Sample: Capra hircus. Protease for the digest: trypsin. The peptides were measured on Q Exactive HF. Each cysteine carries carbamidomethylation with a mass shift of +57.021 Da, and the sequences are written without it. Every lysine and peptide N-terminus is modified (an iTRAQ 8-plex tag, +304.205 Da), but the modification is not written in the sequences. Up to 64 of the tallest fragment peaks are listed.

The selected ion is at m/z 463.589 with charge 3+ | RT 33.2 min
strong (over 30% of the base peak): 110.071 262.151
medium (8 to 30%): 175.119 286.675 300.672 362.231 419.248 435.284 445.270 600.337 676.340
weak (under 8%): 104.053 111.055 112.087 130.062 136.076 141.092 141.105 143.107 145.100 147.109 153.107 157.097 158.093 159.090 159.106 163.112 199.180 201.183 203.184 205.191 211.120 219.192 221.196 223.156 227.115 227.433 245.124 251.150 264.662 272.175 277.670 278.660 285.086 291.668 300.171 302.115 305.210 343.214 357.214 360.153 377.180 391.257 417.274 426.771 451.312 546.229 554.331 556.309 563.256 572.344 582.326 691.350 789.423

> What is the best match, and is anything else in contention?
GTHILWDSR
How sure: confident, 99%

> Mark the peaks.
175.119: y1, 262.151: y2, 377.180: y3, 563.256: y4, 676.340: y5, 789.423: y6, 362.231: b1, 600.337: b3, 300.672: b3²⁺, 357.214: b4²⁺, 158.093: y1-NH3, 245.124: y2-NH3, 360.153: y3-NH3, 546.229: y4-NH3, 445.270: b2-H2O, 582.326: b3-H2O, 291.668: b3-H2O²⁺, 435.284: a2, 572.344: a3, 223.156: int. HI-CO, 251.150: int. HI, 272.175: int. LW-CO, 300.171: int. LW, 302.115: int. WD, 110.071: immonium H, 112.087: immonium R-NH3, 159.090: immonium W, 305.210: cleaved tag

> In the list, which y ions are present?
y1, y2, y3, y4, y5 and y6.

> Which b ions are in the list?
b1, b3 and b4.